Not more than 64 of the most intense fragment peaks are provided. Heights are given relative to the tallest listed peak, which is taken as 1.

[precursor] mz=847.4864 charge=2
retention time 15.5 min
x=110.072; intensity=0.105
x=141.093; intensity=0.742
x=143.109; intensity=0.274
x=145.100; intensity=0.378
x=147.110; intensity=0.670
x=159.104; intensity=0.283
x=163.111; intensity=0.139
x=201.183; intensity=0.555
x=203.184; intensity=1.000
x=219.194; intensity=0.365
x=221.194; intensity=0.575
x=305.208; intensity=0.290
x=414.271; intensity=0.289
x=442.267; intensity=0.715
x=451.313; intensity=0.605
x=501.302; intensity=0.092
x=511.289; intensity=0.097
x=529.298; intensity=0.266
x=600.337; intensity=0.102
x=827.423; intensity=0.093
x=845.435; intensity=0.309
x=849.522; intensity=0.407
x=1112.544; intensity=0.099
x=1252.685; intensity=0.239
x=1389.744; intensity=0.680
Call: [+304.2054]-HSASGTPTSIK[+304.2054]
Probability: 0.99
Not ruled out: none
Precursor mass error: -2.2 ppm
Matched intensity: 40%
Backbone bonds with an ion: 5 of 10
Peaks accounted for:
* 442.267 = b1
* 451.313 = y1
* 849.522 = y5
* 845.435 = b6
* 305.208 = intact tag
* 414.271 = a1
* 529.298 = b2
* 1252.685 = y10
* 110.072 = immonium H
* 600.337 = b3
* 1112.544 = b9-H2O
* 511.289 = b2-H2O
* 827.423 = b6-H2O
* 501.302 = a2

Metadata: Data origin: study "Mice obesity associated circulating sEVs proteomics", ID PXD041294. Sample conditions: organism: Mus musculus; strain: C57BL/6; material: circulating small extracellular vesicles from blood; extract: ultracentrifugation-purified small extracellular vesicles, tryptic peptides; diet: control diet and high fat diet samples mixed (iTRAQ). Proteins were subjected to digestion with trypsin. Acquisition was done on Q Exactive.